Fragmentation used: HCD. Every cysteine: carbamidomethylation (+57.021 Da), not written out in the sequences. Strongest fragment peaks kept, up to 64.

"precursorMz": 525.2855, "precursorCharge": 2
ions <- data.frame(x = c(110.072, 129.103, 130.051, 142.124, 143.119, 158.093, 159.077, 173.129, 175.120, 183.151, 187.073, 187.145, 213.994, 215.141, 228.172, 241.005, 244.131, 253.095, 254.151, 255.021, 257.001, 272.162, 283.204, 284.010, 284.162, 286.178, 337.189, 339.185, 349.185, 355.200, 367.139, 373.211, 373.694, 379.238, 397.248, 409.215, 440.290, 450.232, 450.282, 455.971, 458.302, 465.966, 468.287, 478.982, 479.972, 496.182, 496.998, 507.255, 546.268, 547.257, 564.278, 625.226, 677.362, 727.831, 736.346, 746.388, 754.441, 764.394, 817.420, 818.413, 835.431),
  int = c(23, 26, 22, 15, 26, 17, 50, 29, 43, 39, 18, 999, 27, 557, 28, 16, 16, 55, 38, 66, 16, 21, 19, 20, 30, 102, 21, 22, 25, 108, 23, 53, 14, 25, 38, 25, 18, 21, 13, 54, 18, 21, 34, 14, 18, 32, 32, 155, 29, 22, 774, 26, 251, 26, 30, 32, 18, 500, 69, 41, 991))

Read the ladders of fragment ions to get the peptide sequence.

Precursor: m/z 525.2855; charge: 2+; neutral mass: 1048.556 Da.

With water plus a proton (19.018) as the starting point, the y ladder from the C-terminus reads:
y1 175.120: +156.102 = R
y3 349.185: +174.065 = a mass that would fit S + S
y4 450.232: +101.047 = T
y5 507.255: +57.023 = G
y6 564.278: +57.023 = G
y7 677.362: +113.084 = L/I
y8 764.394: +87.032 = S
y9 835.431: +71.037 = A
From the final y ion to the whole peptide (MH+): 214.13 = a mass that would fit L/I + T

The b series goes from the N-terminus, and its starting value is a proton (1.007):
b2 215.141: +214.134 = a mass that would fit L/I + T
b3 286.178: +71.037 = A
b4 373.211: +87.033 = S

From these steps alone: [214.134 Da]ASLGGT[174.065 Da]R. Leu and Ile weigh the same, so both are written L.

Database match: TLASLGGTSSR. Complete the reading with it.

TL accounts for the 214.134 gap (calc. 214.132).
SS accounts for the 174.065 gap (calc. 174.064).
Calculated mass 1048.551 Da; observed 1048.556 Da.

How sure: 0.99
Fragment annotation:
ion	m/z
y1	175.12
y3	349.19
y4	450.23
y5	507.26
y6	564.28
y7	677.36
y7 2+	339.19
y8	764.39
y9	835.43
b2	215.14
b3	286.18
b4	373.21
y1-NH3	158.09
y6-H2O	546.27
y8-H2O	746.39
y8-H2O 2+	373.69
y9-H2O	817.42
y9-NH3	818.41
y9-H2O 2+	409.22
b4-H2O	355.20
b5-H2O	468.29
a2	187.15
int. AS	159.08
int. LAS-H2O	254.15
int. LAS	272.16